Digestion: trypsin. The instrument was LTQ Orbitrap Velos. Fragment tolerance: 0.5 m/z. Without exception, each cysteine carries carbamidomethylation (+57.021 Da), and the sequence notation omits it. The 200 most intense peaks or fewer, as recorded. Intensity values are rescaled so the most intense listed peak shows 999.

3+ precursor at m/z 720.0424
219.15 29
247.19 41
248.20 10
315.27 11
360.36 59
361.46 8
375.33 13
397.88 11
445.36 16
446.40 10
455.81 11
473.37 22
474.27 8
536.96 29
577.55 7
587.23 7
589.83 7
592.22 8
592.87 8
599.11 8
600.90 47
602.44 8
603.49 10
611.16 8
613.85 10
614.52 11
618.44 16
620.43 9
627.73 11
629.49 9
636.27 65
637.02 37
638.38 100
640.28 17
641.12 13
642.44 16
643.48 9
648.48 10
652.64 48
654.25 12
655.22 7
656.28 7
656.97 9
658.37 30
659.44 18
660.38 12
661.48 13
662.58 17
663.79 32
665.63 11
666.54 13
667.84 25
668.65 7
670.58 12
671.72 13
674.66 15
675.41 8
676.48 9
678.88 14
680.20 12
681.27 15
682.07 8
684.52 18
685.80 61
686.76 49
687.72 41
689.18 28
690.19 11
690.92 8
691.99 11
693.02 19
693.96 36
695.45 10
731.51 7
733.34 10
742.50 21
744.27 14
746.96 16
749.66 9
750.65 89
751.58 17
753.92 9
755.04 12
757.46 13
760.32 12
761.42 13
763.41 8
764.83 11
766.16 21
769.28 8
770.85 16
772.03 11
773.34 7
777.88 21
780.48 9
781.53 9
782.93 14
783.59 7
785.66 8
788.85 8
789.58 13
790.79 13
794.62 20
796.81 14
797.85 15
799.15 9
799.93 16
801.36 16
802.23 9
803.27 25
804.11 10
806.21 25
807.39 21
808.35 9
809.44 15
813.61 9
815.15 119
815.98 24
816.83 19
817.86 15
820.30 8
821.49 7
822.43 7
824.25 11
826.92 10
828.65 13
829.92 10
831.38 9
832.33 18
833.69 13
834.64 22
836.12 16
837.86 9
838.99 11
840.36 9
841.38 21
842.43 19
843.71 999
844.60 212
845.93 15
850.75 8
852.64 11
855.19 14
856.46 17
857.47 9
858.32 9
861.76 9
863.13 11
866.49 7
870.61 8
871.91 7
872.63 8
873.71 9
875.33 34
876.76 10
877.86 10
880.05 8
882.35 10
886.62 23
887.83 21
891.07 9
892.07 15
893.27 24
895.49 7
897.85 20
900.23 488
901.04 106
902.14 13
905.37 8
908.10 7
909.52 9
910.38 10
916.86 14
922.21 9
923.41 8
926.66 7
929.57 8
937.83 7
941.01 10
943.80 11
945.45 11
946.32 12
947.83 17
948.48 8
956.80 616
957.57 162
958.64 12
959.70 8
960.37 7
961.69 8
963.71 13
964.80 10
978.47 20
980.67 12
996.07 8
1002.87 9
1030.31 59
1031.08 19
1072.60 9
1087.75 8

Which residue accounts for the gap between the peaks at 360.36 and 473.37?
The peaks are 113.01 apart, matching leucine or isoleucine (L/I) with residue mass 113.08.

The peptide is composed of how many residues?
19 residues in total.

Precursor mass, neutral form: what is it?
2157.105 Da, i.e. (m/z − 1.00728) × 3.

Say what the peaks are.
536.96 is y(9)++, 600.90 is y(10)++ +Q, 636.27 is y(11)++ +A, 685.80 is y(12)++ +V, 750.65 is y(13)++ +E, 815.15 is y(14)++ +E, 843.71 is y(15)++ +G, 900.23 is y(16)++ +L, 956.80 is y(17)++ +L, 638.38 is y(17)+++, 1030.31 is y(18)++ +F, 247.19 is b(2) +VF, 360.36 is b(3) +L, 473.37 is b(4) +L, 219.15 is a(2), 361.46 is b(3) M+1, 474.27 is b(4) M+1

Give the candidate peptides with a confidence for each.
VFLLGEEVAQYDGAYKISR (confident)

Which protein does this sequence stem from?
Pyruvate dehydrogenase E1 component subunit beta (PDHB, A0A1D5P1U2), residues 53 to 71.